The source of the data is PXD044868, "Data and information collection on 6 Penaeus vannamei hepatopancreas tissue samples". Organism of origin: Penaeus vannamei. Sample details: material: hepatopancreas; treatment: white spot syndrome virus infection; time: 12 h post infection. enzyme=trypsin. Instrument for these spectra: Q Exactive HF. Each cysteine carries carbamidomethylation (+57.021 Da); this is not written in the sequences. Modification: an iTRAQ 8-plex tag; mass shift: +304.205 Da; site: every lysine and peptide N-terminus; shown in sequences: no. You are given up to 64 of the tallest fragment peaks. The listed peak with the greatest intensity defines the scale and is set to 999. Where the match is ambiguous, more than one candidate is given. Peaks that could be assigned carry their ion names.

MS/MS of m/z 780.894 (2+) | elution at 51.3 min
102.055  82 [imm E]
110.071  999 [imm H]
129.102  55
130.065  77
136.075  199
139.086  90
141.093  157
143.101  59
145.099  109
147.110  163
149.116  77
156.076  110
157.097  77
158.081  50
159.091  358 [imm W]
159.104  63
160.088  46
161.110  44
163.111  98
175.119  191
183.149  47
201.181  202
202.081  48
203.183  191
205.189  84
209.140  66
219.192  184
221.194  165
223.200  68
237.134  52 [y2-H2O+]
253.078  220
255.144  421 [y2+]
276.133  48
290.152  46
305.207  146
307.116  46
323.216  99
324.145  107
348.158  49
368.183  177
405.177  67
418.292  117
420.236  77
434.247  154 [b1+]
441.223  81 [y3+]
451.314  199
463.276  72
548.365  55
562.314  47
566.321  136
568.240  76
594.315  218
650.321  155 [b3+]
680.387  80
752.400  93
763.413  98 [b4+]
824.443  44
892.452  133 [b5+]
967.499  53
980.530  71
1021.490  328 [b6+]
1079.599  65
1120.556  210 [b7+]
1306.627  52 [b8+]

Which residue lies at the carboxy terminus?
Valine, written V.

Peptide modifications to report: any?
No reportable modification.

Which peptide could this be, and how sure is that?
{"ETDLEEVWHV": 0.99}

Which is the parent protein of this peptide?
MAM domain-containing protein (C7M84_021445, A0A3R7PBW7), residues 688 to 697.

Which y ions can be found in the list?
y2 and y3.